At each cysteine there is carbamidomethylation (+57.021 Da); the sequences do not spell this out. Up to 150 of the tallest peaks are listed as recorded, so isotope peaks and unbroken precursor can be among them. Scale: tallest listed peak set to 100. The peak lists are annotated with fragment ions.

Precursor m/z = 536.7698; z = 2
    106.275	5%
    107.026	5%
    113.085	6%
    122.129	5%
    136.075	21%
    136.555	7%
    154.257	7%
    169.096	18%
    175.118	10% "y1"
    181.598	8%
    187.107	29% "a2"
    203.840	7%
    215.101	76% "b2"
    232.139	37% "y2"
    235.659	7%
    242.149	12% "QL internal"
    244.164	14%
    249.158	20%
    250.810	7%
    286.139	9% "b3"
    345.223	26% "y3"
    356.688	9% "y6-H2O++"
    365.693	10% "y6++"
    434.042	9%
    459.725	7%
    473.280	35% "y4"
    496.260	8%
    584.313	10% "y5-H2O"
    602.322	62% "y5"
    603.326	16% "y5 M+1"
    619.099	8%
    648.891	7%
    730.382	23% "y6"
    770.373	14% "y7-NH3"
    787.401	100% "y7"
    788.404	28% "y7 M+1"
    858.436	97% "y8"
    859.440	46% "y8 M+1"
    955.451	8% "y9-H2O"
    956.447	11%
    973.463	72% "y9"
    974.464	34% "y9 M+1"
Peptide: VDAGQEQLGR - 0.99
Monoisotopic mass: 1071.5309 Da | Mass error: -5.4 ppm | Explained intensity: 80% | Measured neutral mass: 1071.525 Da | Residues whose order the peaks leave open: none

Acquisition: Digestion enzyme: trypsin. Spectra were acquired by HCD fragmentation; the instrument was Orbitrap Fusion Lumos.